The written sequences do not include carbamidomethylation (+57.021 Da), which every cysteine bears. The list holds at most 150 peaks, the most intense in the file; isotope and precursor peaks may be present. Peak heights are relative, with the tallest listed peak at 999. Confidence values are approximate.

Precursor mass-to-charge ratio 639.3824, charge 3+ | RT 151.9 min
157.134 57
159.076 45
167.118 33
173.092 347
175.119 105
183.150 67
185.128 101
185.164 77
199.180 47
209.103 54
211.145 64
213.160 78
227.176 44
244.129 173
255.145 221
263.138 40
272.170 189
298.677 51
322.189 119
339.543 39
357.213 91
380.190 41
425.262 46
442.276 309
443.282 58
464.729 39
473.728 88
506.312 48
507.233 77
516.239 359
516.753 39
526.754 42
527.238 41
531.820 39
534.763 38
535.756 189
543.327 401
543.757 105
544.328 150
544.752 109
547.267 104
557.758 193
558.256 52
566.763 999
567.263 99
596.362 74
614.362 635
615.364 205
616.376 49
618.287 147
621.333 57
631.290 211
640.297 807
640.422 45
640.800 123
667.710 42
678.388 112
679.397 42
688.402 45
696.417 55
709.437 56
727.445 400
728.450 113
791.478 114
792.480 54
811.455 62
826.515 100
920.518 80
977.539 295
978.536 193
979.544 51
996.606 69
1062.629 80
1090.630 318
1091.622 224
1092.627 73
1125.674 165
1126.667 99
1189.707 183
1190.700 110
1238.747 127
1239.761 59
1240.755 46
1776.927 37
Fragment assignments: y6+ = 614.362; y5+ = 543.327; y7+ = 727.445; b2+ = 173.092; b11+ = 1090.630; y4+ = 442.276; b10+ = 977.539; y2-NH3+ = 255.145; y6+ isotope = 615.364; b10+ isotope = 978.536; y2+ = 272.170; b12+ = 1189.707; b3+ = 244.129; y11+ = 1125.674; y5+ isotope = 544.328; y12+ = 1238.747; internal IAH = 322.189; b8+ = 791.478; y7+ isotope = 728.450; b7+ = 678.388; y1+ = 175.119; internal AL = 185.128; y8+ = 826.515; b4+ = 357.213; a11+ = 1062.629; b9+ = 920.518; internal LV = 213.160; internal LV-CO = 185.164; y10+ = 996.606; internal IP-CO = 183.150; internal IP = 211.145; y12+ isotope = 1239.761; y4+ isotope = 443.282; internal AL-CO = 157.134; y7-H2O+ = 709.437; internal AH = 209.103; b8+ isotope = 792.480; b10+ 2nd isotope = 979.544; y6-H2O++ = 298.677; internal LI-CO = 199.180; y12+ 2nd isotope = 1240.755; y13++ = 688.402; internal TG = 159.076; internal LI = 227.176; b7+ isotope = 679.397; internal HIE = 380.190
First choice: TAALIAHIEGLVLATGIPR, very strong, 99%
Chemical formula: C87H150N24O24 | Monoisotopic mass: 1915.1255 Da | Precursor mass error: -0.1 ppm | Share of listed intensity explained: 56% | Backbone bonds with an ion: 15 of 18 | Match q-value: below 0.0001 | Organism: Cupriavidus metallidurans | Precursor neutral mass: 1915.125 Da

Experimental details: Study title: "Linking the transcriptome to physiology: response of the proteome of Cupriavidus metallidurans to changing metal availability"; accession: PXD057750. The specimen is from Cupriavidus metallidurans CH34. Conditions of this sample: medium: Tris-buffered mineral salt medium with sodium gluconate. Protease: trypsin. Instrument = Orbitrap Exploris 480; fragmentation = HCD.